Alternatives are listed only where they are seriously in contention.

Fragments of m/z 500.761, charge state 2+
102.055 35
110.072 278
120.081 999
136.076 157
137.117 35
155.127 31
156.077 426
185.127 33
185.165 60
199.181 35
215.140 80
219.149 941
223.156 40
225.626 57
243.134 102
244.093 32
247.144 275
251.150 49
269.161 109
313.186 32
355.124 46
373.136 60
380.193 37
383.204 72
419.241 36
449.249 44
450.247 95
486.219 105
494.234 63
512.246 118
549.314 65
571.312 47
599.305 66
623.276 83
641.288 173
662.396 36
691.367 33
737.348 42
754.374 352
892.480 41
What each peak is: y1 +H (156.077); y2 +L (269.161); y3 +N (383.204); y4 +E (512.246); y5 +E (641.288); y6 +I (754.374); b2 +FV (247.144); y2-H2O (251.150); y4-H2O (494.234); y5-H2O (623.276); y6-NH3 (737.348); a2 (219.149); int IE-CO (215.140); int IE (243.134); int EN (244.093); int EEN-H2O (355.124); int EEN (373.136); int IEEN (486.219); immonium E (102.055); immonium H (110.072); immonium F (120.081)
Likeliest peptide: FVIEENLH
ID confidence: 0.99
Could also be: -
Formula: C46H69N11O14; Cleavages seen: 6 of 7; From protein: Nuclear cap-binding protein subunit 1 (NCBP1, Q09161); Position in protein: 312-319; Taxon: Homo sapiens; Precursor neutral mass: 999.507 Da; Stretches of unproven order: F1-V2

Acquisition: Taxon: Homo sapiens. Sample conditions: material: formalin-fixed paraffin-embedded tumor tissue; clinical group: diffuse large B-cell lymphoma; mixed: patient tumor and super-SILAC cell line standard; extract: tryptic peptides, strong anion exchange fractionation. The experiment used HCD for fragmentation.